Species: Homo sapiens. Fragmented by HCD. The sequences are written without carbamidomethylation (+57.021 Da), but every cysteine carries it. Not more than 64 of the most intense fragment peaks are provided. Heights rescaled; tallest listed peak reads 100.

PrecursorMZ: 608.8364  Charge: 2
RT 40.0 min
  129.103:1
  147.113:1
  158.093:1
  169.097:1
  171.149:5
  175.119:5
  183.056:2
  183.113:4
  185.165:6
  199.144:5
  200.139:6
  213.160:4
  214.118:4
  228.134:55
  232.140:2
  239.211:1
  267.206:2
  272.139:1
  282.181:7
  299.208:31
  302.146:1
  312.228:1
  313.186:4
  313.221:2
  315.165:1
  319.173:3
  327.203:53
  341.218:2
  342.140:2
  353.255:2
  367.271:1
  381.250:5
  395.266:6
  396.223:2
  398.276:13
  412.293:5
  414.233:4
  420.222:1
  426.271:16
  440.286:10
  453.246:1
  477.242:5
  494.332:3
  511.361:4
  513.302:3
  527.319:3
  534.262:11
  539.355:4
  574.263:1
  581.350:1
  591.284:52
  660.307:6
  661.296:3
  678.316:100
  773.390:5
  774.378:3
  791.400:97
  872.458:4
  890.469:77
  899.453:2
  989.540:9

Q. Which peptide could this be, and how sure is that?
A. GGLVVLSGGGTSGR
Posterior probability: 0.99
Other contenders: n/a

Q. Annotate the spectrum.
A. 678.32 is y8, 791.40 is y9, 890.47 is y10, 228.13 is b3, 327.20 is b4, 591.28 is y7, 299.21 is a4, 426.27 is b5, 398.28 is a5, 534.26 is y6, 989.54 is y11, 660.31 is y8-H2O, 185.17 is internal LV-CO, 200.14 is a3, 199.14 is internal VV, 773.39 is y9-H2O, 477.24 is y5, 171.15 is internal VV-CO, 175.12 is y1, 511.36 is a6, 213.16 is internal LV, 539.36 is b6, 872.46 is y10-H2O, 319.17 is y3, 661.30 is y8-NH3, 774.38 is y9-NH3, 232.14 is y2, 158.09 is y1-NH3, 302.15 is y3-NH3, 312.23 is internal LVV, 574.26 is y7-NH3, 315.17 is internal LSGG, 420.22 is y4

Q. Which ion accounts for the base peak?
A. The identity of the m/z 678.316 peak is y8: the last 8 residues (SGGGTSGR), charge 1+.